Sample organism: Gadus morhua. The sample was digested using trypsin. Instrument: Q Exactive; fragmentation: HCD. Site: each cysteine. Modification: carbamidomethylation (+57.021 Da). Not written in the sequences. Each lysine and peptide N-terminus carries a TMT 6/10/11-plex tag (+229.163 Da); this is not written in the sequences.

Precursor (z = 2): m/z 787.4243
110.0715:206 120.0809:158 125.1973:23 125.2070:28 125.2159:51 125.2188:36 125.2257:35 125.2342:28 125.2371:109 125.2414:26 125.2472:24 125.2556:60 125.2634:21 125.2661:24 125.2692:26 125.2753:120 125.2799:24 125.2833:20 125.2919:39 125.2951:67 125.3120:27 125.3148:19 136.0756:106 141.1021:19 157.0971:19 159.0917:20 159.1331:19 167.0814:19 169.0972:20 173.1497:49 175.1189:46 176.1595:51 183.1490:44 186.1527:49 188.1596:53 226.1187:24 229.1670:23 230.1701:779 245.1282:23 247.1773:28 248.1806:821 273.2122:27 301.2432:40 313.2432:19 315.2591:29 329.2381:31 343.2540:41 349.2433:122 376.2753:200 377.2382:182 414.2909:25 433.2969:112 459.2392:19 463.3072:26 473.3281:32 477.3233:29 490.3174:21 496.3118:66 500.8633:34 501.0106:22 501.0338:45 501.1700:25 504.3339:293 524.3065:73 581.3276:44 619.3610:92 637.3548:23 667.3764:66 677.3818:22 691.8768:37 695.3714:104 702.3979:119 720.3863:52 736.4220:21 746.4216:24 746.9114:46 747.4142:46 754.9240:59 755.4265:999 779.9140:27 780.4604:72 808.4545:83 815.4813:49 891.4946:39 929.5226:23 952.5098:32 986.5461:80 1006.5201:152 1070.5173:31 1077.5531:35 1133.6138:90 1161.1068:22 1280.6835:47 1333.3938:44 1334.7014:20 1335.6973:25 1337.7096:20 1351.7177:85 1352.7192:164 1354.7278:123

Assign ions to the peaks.
376.2753,y1+ +K
433.2969,y2+ +G
504.3339,y3+ +A
619.3610,y4+ +D
377.2382,b1+ +F
524.3065,b2+ +F
581.3276,b3+ +G
695.3714,b4+ +N
808.4545,b5+ +L
1070.5173,b7+ +M(ox)D
702.3979,y5-CH4SO+
815.4813,y6-CH4SO+
929.5226,y7-CH4SO+
986.5461,y8-CH4SO+
1133.6138,y9-CH4SO+
891.4946,b6-CH4SO+
1006.5201,b7-CH4SO+
1077.5531,b8-CH4SO+
349.2433,a1+
496.3118,a2+
667.3764,a4+
780.4604,a5+
755.4265,p-CH4SO++
120.0809,imm F
230.1701,tag ion

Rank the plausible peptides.
FFGNLM(ox)DAGK
Estimated probability: 99%

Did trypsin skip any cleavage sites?
It has none.

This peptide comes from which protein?
EF-hand calcium binding domain 7 (EFCAB7, A0A8C5BIV2), residues 419 to 428.